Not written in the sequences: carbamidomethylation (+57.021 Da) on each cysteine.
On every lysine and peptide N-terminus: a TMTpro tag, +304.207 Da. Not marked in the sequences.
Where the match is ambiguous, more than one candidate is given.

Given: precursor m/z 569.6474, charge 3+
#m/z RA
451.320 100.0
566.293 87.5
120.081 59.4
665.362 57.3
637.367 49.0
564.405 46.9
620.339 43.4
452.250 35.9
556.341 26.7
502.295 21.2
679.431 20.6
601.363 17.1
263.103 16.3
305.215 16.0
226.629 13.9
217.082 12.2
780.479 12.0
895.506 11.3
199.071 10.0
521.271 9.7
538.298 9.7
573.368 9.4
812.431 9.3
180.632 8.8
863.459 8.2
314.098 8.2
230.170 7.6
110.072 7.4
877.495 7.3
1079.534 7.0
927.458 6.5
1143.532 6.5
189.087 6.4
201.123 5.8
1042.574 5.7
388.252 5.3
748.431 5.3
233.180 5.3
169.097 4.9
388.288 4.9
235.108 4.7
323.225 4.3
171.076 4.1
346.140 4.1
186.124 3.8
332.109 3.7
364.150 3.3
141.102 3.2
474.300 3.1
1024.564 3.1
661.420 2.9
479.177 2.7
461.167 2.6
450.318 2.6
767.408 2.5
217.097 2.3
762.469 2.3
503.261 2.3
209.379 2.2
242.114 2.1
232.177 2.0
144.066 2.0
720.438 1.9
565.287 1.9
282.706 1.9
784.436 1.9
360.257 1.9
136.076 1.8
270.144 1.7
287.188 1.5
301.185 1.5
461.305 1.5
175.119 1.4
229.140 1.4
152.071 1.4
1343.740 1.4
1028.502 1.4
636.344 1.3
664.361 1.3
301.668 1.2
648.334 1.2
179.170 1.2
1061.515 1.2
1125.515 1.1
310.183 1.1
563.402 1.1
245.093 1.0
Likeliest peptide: M[+15.9949]NVFDTDLK
Assignment confidence: 99%
Also possible: none in contention
Mods: oxidation on M1
Chemical formula: C63[13C]14H125N13[15N]4O23S
Precursor mass error: -0.1 ppm
Matched intensity: 76%
Organism: Python bivittatus
Measured neutral mass: 1705.920 Da
Residues the ladder does not order: none
Explained peaks: y1 at 451.320, b2 at 566.293, Imm-F at 120.081, b3 at 665.362, a3 at 637.367, y2 at 564.405, b1 at 452.250, b2-CH4SO at 502.295, y3 at 679.431, b3-CH4SO at 601.363, int(FD) at 263.103, intact tag at 305.215, int(DT) at 217.082, y4 at 780.479, y5 at 895.506, int(DT-H2O) at 199.071, a2 at 538.298, b4 at 812.431, b5-CH4SO at 863.459, int(DTD-H2O) at 314.098, y5-H2O at 877.495, b7-CH4SO at 1079.534, b5 at 927.458, b7 at 1143.532, int(DT-CO) at 189.087, y6 at 1042.574, b4-CH4SO at 748.431, int(FD-CO) at 235.108, int(FDT-H2O) at 346.140, int(DTD) at 332.109, int(FDT) at 364.150, y6-H2O at 1024.564, y3-H2O at 661.420, int(FDTD) at 479.177, y4-H2O at 762.469, y2^2 at 282.706, a4 at 784.436, b6 at 1028.502, b3-NH3 at 648.334, b7-H2O at 1125.515

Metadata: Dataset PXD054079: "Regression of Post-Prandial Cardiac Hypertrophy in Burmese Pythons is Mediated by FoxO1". Organism(s): Python bivittatus. The sample: material: heart ventricle tissue; mixed: pooled feeding timepoints (TMT multiplex). For digestion, trypsin was used. Instrument of acquisition: Q Exactive HF-X. Processing: isotope clusters collapsed and converted to charge 1; other peaks left as measured.